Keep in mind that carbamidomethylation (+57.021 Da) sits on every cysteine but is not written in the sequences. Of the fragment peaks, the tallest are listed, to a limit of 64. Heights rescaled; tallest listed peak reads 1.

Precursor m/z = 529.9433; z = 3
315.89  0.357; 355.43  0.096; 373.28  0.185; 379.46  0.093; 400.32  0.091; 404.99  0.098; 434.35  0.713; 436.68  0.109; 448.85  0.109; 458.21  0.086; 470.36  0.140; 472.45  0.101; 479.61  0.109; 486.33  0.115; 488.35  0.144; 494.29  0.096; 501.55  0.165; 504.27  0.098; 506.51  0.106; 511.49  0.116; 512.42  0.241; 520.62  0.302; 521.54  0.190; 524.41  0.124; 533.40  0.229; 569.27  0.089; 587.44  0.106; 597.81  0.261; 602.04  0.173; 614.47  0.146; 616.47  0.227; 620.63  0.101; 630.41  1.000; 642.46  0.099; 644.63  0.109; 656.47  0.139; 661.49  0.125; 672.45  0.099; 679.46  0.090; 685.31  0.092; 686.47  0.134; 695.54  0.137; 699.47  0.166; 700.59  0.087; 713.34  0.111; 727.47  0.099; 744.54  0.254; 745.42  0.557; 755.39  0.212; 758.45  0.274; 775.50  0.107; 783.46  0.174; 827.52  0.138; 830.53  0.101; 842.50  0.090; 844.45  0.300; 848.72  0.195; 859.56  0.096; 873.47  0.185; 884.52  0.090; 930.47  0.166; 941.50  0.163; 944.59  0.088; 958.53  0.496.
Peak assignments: 630.41 (y6), 434.35 (y4), 745.42 (b7), 958.53 (b9), 315.89 (y6(2+)), 844.45 (b8), 744.54 (y7), 533.40 (y5), 373.28 (b3 or b7(2+)), 488.35 (b4)
Match: MKLN[Deamidated]GAEVNPVTTGR
Chance of being right: 90%
Runners-up: nothing close
Molecular formula: C66H114N20O23S; Matched intensity: 37%; Bond coverage: 6 of 14; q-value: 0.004; Observed mass: 1586.808 Da; Order not fixed by the main ion series: M1-N4, G5-E7, T12-R15

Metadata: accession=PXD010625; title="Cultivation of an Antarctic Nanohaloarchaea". The proteins underwent trypsin digestion. MS instrument: Orbitrap Fusion Lumos. The fragment scans are low resolution (about ±0.5 m/z).